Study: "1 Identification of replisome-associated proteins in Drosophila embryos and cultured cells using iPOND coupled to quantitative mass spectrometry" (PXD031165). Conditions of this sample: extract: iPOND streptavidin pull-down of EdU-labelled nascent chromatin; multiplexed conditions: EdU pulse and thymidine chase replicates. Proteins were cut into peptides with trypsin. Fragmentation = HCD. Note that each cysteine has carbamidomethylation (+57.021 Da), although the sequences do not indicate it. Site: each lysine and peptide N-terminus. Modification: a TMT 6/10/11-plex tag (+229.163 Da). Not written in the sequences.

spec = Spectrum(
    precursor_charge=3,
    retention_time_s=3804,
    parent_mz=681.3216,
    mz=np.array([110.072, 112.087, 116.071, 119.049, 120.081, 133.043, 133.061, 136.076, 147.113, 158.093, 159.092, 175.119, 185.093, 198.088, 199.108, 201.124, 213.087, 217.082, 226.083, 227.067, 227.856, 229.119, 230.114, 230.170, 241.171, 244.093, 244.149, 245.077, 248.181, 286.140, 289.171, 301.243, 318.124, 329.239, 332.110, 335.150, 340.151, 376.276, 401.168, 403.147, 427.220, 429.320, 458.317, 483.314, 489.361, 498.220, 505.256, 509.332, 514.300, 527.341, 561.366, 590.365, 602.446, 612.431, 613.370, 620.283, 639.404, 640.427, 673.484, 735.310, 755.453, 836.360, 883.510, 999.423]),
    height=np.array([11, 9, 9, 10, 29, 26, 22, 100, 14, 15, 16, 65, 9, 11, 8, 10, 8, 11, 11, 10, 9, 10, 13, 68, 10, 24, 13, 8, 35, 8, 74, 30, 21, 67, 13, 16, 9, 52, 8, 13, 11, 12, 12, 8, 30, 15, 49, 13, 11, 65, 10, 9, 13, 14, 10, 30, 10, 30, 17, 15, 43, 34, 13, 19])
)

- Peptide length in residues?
  A total of 15 residues.

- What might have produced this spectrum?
  VPTIDQCYTDDAVCR
Est. probability: 0.99

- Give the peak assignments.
  112.087: imm. R-NH3, 133.043: imm. C(cam), 136.076: imm. Y, 158.093: y_1-NH3, 175.119: y_1, 199.108: int. PT, 201.124: int. ID-CO, 217.082: int. TD, 229.119: int. ID, 230.170: tag ion, 244.093: int. DQ, 286.140: int. DAV, 301.243: a_1, 318.124: y_2-NH3, 329.239: b_1, 332.110: int. TDD, 335.150: y_2, 401.168: int. DDAV, 403.147: int. TDDA, 427.220: int. PTID, 505.256: y_4, 509.332: b_3-H2O, 527.341: b_3, 612.431: a_4, 620.283: y_5, 640.427: b_4, 735.310: y_6, 755.453: b_5, 836.360: y_7, 883.510: b_6, 999.423: y_8